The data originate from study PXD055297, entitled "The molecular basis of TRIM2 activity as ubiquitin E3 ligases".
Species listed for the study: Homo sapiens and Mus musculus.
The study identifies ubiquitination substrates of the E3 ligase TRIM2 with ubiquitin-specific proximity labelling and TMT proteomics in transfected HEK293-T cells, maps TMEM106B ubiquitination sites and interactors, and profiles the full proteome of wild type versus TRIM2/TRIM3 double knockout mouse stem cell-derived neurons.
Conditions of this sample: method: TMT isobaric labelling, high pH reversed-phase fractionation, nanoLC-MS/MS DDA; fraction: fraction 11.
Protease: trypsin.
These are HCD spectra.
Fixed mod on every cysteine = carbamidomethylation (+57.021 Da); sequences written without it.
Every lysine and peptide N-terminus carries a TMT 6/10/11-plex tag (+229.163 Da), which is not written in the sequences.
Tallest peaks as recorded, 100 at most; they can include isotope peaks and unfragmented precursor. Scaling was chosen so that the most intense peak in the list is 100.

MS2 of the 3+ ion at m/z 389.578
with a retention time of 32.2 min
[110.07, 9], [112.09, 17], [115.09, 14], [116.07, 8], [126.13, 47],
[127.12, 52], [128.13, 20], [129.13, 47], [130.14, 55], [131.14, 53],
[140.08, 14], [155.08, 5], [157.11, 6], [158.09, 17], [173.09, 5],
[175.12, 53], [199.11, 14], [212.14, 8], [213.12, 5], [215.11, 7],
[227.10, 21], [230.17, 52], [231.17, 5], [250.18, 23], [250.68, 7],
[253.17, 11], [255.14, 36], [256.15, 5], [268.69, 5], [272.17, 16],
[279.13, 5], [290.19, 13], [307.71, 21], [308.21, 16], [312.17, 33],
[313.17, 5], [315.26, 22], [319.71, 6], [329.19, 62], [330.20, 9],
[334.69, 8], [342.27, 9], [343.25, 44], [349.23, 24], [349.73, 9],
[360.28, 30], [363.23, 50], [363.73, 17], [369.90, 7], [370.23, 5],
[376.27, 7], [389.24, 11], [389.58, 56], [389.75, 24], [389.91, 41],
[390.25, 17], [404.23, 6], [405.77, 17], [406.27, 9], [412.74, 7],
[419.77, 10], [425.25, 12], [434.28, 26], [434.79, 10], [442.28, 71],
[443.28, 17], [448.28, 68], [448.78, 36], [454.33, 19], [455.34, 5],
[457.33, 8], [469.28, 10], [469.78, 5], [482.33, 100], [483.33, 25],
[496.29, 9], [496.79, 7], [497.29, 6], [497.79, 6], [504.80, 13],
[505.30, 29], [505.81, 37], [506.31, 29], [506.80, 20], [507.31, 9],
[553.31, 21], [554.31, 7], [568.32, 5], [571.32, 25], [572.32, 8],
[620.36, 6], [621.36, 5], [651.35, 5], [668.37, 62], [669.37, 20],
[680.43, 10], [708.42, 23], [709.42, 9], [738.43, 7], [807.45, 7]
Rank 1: LRPELGPR, probability 0.99
PTMs: only the fixed ones | Chemical formula: C49[13C]4H92N15[15N]O13 | Theoretical neutral mass: 1165.7134 Da | Backbone bonds with an ion: 7 of 7 | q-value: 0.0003 | Observed mass: 1165.712 Da | Residues the ladder does not order: none
Fragment annotation: [(112.09, "imm. R-NH3"), (126.13, "reporter"), (127.12, "reporter"), (128.13, "reporter"), (129.13, "reporter"), (130.14, "reporter"), (131.14, "reporter"), (155.08, "int. GP"), (157.11, "y1-H2O"), (158.09, "y1-NH3"), (175.12, "y1"), (199.11, "int. PE-CO"), (227.10, "int. PE"), (230.17, "cleaved tag"), (231.17, "cleaved tag M+1"), (250.18, "b2++"), (250.68, "b2++ M+1"), (255.14, "y2-NH3"), (256.15, "y2-NH3 M+1"), (272.17, "y2"), (290.19, "b3-NH3++"), (312.17, "y3-NH3"), (313.17, "y3-NH3 M+1"), (315.26, "a1"), (329.19, "y3"), (330.20, "y3 M+1"), (334.69, "y6++"), (343.25, "b1"), (363.23, "b4++"), (363.73, "b4++ M+1"), (389.58, "prec+++"), (389.91, "prec+++ M+1"), (390.25, "prec+++ M+2"), (404.23, "y7-NH3++"), (412.74, "y7++"), (419.77, "b5++"), (425.25, "y4-NH3"), (442.28, "y4"), (443.28, "y4 M+1"), (448.28, "b6++"), (448.78, "b6++ M+1"), (482.33, "b2-NH3"), (483.33, "b2-NH3 M+1"), (496.29, "int. RPEL"), (497.29, "int. RPEL M+1"), (553.31, "y5-H2O"), (554.31, "y5-H2O M+1"), (571.32, "y5"), (572.32, "y5 M+1"), (651.35, "y6-NH3"), (668.37, "y6"), (669.37, "y6 M+1"), (708.42, "b4-NH3"), (709.42, "b4-NH3 M+1"), (807.45, "y7-NH3")]